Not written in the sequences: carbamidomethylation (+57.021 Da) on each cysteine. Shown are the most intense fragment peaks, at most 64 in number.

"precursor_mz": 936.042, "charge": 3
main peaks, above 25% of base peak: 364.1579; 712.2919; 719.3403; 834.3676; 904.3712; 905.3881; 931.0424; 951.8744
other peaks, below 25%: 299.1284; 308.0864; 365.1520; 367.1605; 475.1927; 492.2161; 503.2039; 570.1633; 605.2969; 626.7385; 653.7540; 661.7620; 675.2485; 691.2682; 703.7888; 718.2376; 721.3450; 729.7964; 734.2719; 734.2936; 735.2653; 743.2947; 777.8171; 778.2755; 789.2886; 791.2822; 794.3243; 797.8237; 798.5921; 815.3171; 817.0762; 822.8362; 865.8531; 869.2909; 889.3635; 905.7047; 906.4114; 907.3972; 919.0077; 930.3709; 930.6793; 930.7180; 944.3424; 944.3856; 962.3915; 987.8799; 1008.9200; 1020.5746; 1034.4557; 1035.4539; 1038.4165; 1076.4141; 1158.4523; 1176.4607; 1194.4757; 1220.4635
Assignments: y3 at 364.1579; y4-17 at 475.1927; y4 at 492.2161; y5 at 605.2969; y11^2 at 661.7620; y12-17^2 at 703.7888; y12^2 at 712.2919; y6 at 719.3403; b7 at 734.2719; b8 at 791.2822; y7 at 834.3676; y15^2 at 865.8531; b9 at 904.3712; y8 at 905.3881; p-17^3 at 930.3709; b10-17 at 944.3856; y17^2 at 951.8744; y9 at 1034.4557; y9 isotope at 1035.4539; b11 at 1076.4141; y10-18 at 1176.4607; y10 at 1194.4757; b13 at 1220.4635
Rank 1: TDVSGNCGIGDSGYTQCEADNLQCGK
Estimated confidence: 90%
PTMs: only the fixed ones
Chemical formula: C109H172N34O47S3
Theoretical neutral mass: 2805.1276 Da
Bond coverage: 15 of 25
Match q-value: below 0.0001
Precursor neutral mass: 2805.104 Da
Order not fixed by the main ion series: T1-C7, G10-D11, S12-G13, C24-K26

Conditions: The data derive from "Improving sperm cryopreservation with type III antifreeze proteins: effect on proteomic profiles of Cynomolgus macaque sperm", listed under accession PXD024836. The sample: organism: Macaca fascicularis; material: sperm. The peptides result from digestion with trypsin. Measured on timsTOF Pro.